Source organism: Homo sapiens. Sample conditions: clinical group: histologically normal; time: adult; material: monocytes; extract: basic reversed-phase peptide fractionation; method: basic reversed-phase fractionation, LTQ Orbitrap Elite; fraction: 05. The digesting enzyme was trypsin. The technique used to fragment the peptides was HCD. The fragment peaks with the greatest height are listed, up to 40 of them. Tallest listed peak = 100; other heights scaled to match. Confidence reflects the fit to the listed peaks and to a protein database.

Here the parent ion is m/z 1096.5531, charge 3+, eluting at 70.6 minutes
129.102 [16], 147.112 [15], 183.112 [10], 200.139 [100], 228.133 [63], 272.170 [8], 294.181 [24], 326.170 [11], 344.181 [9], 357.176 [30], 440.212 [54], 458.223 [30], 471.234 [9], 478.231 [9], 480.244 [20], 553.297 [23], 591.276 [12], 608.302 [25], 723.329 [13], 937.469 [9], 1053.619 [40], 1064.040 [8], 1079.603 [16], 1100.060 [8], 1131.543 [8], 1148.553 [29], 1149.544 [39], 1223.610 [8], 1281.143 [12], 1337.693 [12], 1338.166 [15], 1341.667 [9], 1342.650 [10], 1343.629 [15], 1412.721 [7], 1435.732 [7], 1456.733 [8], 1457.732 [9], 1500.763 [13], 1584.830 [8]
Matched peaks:
129.102 y1-H2O
147.112 y1
294.181 y2
326.170 internal IET-H2O
344.181 internal IET
357.176 internal LN[Deamidated]Q
458.223 internal TLN[Deamidated]Q
478.231 internal QYSV
480.244 y4
591.276 y5-NH3
608.302 y5
723.329 y6
937.469 y8
1100.060 y19 2+
1131.543 y10-H2O
1149.544 y10
1281.143 y22 2+
1343.629 y12
1435.732 y25-H2O 2+
1456.733 y13
1457.732 y13 M+1
1500.763 y26-NH3 2+
1584.830 y14
Proposed sequence: [Carbamyl]-NIETIINTFHQYSVKLGHPDTLN[Deamidated]QGEFK
Est. probability: 90%
Modified residues: carbamylation on the N-terminus and deamidation on N23 | Elemental formula: C147H223N39O47 | Calculated monoisotopic mass: 3286.6259 Da | Explained intensity: 45% | Cleavages seen: 12 of 27 | Protein: Protein S100-A9 (S100A9, P06702) | Protein's organism: Homo sapiens | Precursor neutral mass: 3286.637 Da | Order not fixed by the main ion series: N1-I6, N7-F9, H10-V14, G17-H18, P19-D20, T21-L22, G25-E26